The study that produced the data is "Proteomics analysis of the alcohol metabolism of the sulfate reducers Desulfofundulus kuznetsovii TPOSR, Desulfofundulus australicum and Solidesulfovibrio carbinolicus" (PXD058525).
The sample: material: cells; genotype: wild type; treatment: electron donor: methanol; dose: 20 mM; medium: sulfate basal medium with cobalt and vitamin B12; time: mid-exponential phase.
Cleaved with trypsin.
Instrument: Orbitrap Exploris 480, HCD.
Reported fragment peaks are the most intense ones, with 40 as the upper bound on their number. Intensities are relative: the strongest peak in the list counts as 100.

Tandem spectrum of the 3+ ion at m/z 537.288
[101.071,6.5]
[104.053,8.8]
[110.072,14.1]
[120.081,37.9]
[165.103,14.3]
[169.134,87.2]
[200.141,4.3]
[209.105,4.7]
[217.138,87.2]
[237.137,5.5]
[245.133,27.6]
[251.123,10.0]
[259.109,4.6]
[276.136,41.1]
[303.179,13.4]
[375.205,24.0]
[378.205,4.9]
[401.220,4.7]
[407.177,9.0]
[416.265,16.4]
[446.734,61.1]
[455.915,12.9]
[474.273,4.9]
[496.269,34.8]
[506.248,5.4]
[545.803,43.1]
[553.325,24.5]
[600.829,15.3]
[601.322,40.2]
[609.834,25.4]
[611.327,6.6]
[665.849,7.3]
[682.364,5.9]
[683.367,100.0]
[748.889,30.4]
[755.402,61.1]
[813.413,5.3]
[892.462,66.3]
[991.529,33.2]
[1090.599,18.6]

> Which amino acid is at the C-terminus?
R = arginine.

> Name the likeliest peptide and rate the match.
LMFQVVHAMHLAGR, probability 0.99

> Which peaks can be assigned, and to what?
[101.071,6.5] immonium Q
[104.053,8.8] immonium M
[110.072,14.1] immonium H
[120.081,37.9] immonium F
[165.103,14.3] ?
[169.134,87.2] ?
[200.141,4.3] ?
[209.105,4.7] internal HA
[217.138,87.2] a2
[237.137,5.5] internal VH
[245.133,27.6] b2
[251.123,10.0] ?
[259.109,4.6] ?
[276.136,41.1] internal FQ
[303.179,13.4] y3
[375.205,24.0] internal FQV
[378.205,4.9] y7²⁺
[401.220,4.7] ?
[407.177,9.0] internal MFQ
[416.265,16.4] y4
[446.734,61.1] y8²⁺
[455.915,12.9] y12³⁺
[474.273,4.9] internal FQVV
[496.269,34.8] y9²⁺
[506.248,5.4] internal MFQV
[545.803,43.1] y10²⁺
[553.325,24.5] y5
[600.829,15.3] ?
[601.322,40.2] b5-H2O
[609.834,25.4] y11²⁺
[611.327,6.6] ?
[665.849,7.3] ?
[682.364,5.9] ?
[683.367,100.0] y12²⁺
[748.889,30.4] y13²⁺
[755.402,61.1] y7
[813.413,5.3] ?
[892.462,66.3] y8
[991.529,33.2] y9
[1090.599,18.6] y10